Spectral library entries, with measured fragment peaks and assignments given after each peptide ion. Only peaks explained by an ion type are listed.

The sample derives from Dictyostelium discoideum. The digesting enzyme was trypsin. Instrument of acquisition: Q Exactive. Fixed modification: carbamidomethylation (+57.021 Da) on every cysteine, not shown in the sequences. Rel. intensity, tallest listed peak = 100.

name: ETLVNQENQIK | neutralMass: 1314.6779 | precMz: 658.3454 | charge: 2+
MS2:
130.086|9 "y1-NH3"
147.113|15 "y1"
203.103|10 "a2"
213.087|34 "b2-H2O"
231.096|19 "b2"
260.196|12 "y2"
326.172|47 "b3-H2O"
344.181|19 "b3"
502.298|16 "y4"
631.341|24 "y5"
742.365|10 "y6-NH3"
856.412|23 "y7-NH3"
873.443|100 "y7"
1085.591|12 "y9"
ID confidence: confident, 99%

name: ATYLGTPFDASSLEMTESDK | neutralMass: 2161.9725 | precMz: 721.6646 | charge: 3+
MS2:
199.106|12 "int(TP)"
318.144|100 "b3-H2O"
336.155|27 "b3"
349.170|37 "y3"
360.154|71 "int(PFD)"
431.190|19 "int(PFDA)"
478.209|21 "y4"
579.258|64 "y5"
589.294|19 "b6-H2O"
710.294|61 "y6"
778.839|15 "y14++"
821.337|18 "y7-H2O"
839.339|85 "y7"
952.430|36 "y8"
1039.460|53 "y9"
1126.477|40 "y10"
1312.564|24 "y12"
ID confidence: confident, 99%